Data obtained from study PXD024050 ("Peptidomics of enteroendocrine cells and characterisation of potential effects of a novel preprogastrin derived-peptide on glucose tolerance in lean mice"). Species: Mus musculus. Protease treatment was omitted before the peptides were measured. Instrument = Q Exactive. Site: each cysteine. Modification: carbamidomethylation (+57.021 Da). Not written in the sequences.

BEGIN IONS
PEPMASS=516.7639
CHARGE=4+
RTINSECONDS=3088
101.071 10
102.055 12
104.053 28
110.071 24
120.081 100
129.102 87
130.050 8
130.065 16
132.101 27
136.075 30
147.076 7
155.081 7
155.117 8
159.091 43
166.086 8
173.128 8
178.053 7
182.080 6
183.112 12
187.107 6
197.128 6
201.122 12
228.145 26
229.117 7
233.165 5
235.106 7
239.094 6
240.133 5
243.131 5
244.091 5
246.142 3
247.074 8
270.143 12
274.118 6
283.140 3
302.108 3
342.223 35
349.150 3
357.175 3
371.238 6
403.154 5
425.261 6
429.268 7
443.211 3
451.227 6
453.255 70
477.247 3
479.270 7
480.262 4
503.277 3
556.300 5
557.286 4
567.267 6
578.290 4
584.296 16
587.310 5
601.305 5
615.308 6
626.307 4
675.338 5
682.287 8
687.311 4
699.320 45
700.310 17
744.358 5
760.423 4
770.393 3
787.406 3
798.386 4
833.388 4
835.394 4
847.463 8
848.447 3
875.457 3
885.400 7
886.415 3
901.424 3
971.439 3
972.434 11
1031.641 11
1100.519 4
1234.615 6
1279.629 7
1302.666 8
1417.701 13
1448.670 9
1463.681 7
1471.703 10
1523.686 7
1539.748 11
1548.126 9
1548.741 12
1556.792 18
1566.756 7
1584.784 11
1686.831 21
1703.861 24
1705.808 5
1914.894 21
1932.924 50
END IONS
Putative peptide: RAPQMDWSKKNELFSNL (confidence 99%)
Theoretical neutral mass: 2063.0258 Da; Explained intensity: 50%; Backbone bonds with an ion: 11 of 16; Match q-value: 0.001; Neutral mass: 2063.026 Da; Order not fixed by the main ion series: R1-A2, P3-Q4, K10-E12, F14-S15
Peak annotations: imm Q = 101.071 | imm E = 102.055 | imm M = 104.053 | imm F = 120.081 | y1 = 132.101 | imm W = 159.091 | b2 = 228.145 | y2-NH3 = 229.117 | int(FS) = 235.106 | int(EL) = 243.131 | int(NE) = 244.091 | y2 = 246.142 | int(MD) = 247.074 | int(WS) = 274.118 | int(FSN) = 349.150 | int(NEL) = 357.175 | int(KKN) = 371.238 | a4 = 425.261 | b7++ = 443.211 | b4 = 453.255 | a5 = 556.300 | b5-NH3 = 567.267 | b5 = 584.296 | b6-NH3 = 682.287 | b6 = 699.320 | b7 = 885.400 | b15-NH3++ = 901.424 | b8 = 972.434 | b9 = 1100.519 | b12 = 1471.703 | a13 = 1556.792 | b13-H2O = 1566.756 | b13 = 1584.784 | b16-H2O = 1914.894 | b16 = 1932.924